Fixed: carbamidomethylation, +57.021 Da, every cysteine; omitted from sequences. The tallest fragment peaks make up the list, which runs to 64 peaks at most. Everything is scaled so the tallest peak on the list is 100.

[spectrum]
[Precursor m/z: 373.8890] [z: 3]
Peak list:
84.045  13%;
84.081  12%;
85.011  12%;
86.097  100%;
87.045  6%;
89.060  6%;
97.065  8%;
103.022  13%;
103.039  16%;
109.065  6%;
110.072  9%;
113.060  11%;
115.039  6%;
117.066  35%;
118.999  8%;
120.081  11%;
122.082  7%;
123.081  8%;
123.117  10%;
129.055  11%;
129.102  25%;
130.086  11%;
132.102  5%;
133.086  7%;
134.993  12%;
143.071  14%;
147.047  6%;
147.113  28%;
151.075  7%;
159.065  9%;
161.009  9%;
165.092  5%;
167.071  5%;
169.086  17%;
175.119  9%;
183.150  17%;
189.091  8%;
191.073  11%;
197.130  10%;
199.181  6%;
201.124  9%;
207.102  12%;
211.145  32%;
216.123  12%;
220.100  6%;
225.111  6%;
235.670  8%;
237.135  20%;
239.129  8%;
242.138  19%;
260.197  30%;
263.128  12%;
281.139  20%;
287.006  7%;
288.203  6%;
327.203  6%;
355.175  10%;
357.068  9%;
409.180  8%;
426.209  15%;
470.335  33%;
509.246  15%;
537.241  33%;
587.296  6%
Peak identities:
- y1+, 147.11
- y2+, 260.20
- y4+, 470.34
- y4++, 235.67
- b2+, 237.14
- b4+, 409.18
- b5+, 537.24
- y1-H2O+, 129.10
- y1-NH3+, 130.09
- a5+, 509.25
- Q-NH3 immonium, 84.05
- K-NH3 immonium, 84.08
- L/I immonium, 86.10
- H immonium, 110.07
Rank 1: VHGDQLPLIK
Match probability: 99%
PTMs: none; Error: +0.3 ppm; Bonds covered: 6 of 9; Protein: Protein SSD1 (SSD1, P24276); Position in protein: 1093-1102; Species: Saccharomyces cerevisiae; Precursor neutral mass: 1118.645 Da; Stretches of unproven order: V1-H2, G3-D4, P7-L8

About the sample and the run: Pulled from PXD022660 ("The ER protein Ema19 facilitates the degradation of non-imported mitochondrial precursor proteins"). Species in the dataset: Chlamydomonas reinhardtii and Saccharomyces cerevisiae. Sample conditions: material: cell lysate; medium: full medium with 2% glucose; extract: GFP-Trap co-immunoprecipitation, on-bead tryptic digest. Digestion of the proteins employed trypsin. Data acquired on Q Exactive HF. Fragment peaks have been charge-reduced to 1+ wherever their charge could be determined.